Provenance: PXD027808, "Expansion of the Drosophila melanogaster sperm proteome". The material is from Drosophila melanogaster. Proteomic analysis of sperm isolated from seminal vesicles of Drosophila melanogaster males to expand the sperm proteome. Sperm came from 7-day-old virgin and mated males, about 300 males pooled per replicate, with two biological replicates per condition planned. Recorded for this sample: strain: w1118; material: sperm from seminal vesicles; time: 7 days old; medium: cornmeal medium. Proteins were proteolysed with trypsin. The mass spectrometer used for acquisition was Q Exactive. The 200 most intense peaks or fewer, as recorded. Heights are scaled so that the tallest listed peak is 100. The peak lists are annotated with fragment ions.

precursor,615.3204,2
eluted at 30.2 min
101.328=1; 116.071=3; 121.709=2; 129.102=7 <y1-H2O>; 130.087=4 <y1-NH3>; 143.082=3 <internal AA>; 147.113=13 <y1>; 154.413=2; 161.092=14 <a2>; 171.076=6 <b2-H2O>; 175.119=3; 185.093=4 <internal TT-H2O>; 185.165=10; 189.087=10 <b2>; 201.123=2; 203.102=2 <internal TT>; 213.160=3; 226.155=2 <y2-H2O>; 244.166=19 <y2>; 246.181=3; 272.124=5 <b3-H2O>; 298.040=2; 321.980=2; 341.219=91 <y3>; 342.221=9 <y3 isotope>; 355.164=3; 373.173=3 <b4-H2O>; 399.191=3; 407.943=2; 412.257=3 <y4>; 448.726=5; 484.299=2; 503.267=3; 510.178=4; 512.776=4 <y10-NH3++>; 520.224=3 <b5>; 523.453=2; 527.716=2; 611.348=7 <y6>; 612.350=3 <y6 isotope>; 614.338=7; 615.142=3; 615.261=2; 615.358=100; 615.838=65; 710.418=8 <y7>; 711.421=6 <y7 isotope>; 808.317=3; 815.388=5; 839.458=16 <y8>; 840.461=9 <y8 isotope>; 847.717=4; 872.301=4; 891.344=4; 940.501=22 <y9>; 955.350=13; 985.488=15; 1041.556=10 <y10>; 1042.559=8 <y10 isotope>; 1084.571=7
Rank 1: TSTTEVQAAPPK
Probability: 0.99
Not ruled out: none
PTMs: none; Chemical formula: C52H88N14O20; Matched intensity: 50%; Backbone bonds with an ion: 9 of 11; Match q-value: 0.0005; Order not shown by the fragments: T1-S2, Q7-A8